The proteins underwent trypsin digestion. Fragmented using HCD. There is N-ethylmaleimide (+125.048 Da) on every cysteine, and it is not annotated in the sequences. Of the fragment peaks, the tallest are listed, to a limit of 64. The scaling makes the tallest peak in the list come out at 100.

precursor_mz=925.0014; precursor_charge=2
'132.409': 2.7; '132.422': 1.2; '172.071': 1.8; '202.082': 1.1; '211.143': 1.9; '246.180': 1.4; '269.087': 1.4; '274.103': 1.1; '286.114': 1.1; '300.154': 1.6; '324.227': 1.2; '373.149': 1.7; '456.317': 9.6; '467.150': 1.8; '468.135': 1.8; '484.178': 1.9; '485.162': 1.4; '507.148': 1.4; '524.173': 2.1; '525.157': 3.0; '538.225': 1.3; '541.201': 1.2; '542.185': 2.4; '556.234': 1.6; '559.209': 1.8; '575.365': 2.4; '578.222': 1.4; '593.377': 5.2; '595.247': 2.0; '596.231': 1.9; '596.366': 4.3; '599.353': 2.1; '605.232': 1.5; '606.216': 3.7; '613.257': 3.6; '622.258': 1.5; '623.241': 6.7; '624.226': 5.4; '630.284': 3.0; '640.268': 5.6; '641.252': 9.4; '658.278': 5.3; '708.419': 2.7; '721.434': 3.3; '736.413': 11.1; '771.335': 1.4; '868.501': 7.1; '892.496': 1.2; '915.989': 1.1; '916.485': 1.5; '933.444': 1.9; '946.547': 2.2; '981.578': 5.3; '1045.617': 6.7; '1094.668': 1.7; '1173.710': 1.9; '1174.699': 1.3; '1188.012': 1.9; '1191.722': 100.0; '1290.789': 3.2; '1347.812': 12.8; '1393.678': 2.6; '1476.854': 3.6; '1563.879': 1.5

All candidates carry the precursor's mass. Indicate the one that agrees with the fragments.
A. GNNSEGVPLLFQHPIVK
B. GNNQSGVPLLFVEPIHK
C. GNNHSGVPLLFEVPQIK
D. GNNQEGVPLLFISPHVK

Which one? A, GNNSEGVPLLFQHPIVK. Looking at matched b and y ions, we get 19 for A, 3 for B, 3 for C and 4 for D.

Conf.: 0.99
Peak labels: b2 172.071; NS internal 202.082; PL internal 211.143; y2 246.180; b3-NH3 269.087; SEG internal 274.103; b3 286.114; PLL internal 324.227; b4 373.149; y4 456.317; b5-H2O 484.178; b5-NH3 485.162; b6-H2O 541.201; b6-NH3 542.185; b6 559.209; y5 593.377; y10++ 596.366; PLLFQ internal 599.353; a7 630.284; b7-H2O 640.268; b7-NH3 641.252; b7 658.278; y6 721.434; PLLFQH internal 736.413; y7 868.501; precursor-H2O++ 915.989; precursor-NH3++ 916.485; y8 981.578; y9 1094.668; y10-NH3 1174.699; y10 1191.722; y11 1290.789; y12 1347.812; b13 1393.678; y13 1476.854; y14 1563.879